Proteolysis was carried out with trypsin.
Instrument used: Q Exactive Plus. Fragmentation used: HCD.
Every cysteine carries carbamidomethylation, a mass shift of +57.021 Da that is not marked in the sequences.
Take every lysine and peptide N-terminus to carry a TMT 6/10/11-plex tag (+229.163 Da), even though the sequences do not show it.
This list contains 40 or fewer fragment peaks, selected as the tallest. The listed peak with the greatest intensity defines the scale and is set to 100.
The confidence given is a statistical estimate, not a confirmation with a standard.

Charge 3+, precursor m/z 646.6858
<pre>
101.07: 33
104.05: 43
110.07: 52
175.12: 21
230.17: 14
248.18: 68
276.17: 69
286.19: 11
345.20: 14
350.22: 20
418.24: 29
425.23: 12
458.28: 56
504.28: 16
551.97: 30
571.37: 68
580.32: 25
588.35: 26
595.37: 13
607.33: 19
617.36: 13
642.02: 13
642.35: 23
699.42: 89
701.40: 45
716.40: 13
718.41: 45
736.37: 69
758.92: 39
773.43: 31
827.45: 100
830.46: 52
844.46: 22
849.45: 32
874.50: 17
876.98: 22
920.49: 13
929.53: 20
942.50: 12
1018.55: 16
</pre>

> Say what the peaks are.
[(175.12, "y1"), (276.17, "y2"), (504.28, "y4"), (617.36, "y5"), (718.41, "y6"), (874.50, "y8"), (1018.55, "y10"), (607.33, "b3"), (736.37, "b4"), (849.45, "b5"), (920.49, "b6"), (230.17, "whole tag")]

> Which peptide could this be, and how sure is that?
YVDELAGSGVTLLDTR, probability 99%